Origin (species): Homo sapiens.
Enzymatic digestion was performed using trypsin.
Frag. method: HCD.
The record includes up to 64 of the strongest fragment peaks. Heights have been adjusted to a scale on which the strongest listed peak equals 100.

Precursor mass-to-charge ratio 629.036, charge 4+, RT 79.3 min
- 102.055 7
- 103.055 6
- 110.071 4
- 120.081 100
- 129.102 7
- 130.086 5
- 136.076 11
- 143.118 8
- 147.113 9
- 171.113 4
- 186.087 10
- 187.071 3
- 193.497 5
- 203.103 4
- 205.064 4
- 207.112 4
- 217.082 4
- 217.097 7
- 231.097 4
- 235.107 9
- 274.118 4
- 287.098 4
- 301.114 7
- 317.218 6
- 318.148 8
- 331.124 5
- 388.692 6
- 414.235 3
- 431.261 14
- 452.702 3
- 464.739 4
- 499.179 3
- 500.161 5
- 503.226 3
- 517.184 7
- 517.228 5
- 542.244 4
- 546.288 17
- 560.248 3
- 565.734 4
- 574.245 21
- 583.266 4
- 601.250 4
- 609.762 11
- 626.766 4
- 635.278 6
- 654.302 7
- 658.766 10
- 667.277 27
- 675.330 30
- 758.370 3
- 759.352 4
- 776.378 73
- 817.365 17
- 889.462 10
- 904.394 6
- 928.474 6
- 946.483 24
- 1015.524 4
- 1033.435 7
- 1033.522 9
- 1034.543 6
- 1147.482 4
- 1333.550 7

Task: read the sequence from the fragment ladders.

The 4+ precursor at m/z 629.036 corresponds to a neutral mass of 2512.115 Da.

From the C-terminus, the y series, with water plus one proton (19.018) as its origin:
y1 147.113: +128.095 = K
y3 317.218: +170.105 = possibly A + V, or G + L/I
y4 431.261: +114.043 = N
y5 546.288: +115.027 = D
y6 675.330: +129.042 = E
y7 776.378: +101.048 = T
y8 889.462: +113.084 = L/I
y9 946.483: +57.021 = G
y10 1033.522: +87.039 = S
Last y ion to whole peptide (MH+): 1479.60 = an unread stretch

Reading the b ions from the N-terminus, with a proton (1.007) as the start:
b2 205.064: +204.057 = possibly G + M(+15.99)
b3 318.148: +113.084 = L/I
b5 583.266: +265.118 = possibly H + Q
b6 654.302: +71.036 = A
b7 817.365: +163.063 = Y
b8 904.394: +87.029 = S
b9 1033.435: +129.041 = E
b10 1147.482: +114.047 = N
b ion 1333.550: +186.068 = possibly W, or A + D, or E + G

b 1333.550 plus y 1033.522 differs from the neutral mass plus two protons by 147.06 = F

Putting the steps together: <204.057>L<265.118>AYSEN<186.068>FSGLTEDN<170.105>K. This is not a full sequence. L = Leu or Ile.

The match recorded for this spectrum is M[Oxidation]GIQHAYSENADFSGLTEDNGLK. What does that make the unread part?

- M[Oxidation]G: calculated 204.057, observed 204.057
- QH: calculated 265.117, observed 265.118
- AD: calculated 186.064, observed 186.068
- GL: calculated 170.106, observed 170.105
The whole peptide comes to 2512.118 Da, against 2512.115 measured.

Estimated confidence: 99%
Fragment matches:
102.055,Imm-E
110.071,Imm-H
120.081,Imm-F
129.102,y1-H2O
130.086,y1-NH3
136.076,Imm-Y
143.118,int. GI-CO
147.113,y1
171.113,int. GI
186.087,int. NA
187.071,int. AD
203.103,int. TE-CO
205.064,b2
207.112,int. AY-CO
217.082,int. SE
231.097,int. TE
235.107,int. AY
287.098,int. DNG
301.114,int. NAD
317.218,y3
318.148,b3
331.124,int. SEN
388.692,y7++
414.235,y4-NH3
431.261,y4
452.702,b8++
464.739,y9-H2O++
517.228,b9++
546.288,y5
565.734,b10-NH3++
574.245,b10++
583.266,b5
601.250,b11-NH3++
609.762,b11++
654.302,b6
658.766,b12-NH3++
667.277,b12++
675.330,y6
758.370,y7-H2O
759.352,y7-NH3
776.378,y7
817.365,b7
889.462,y8
904.394,b8
928.474,y9-H2O
946.483,y9
1033.435,b9
1033.522,y10
1147.482,b10
1333.550,b12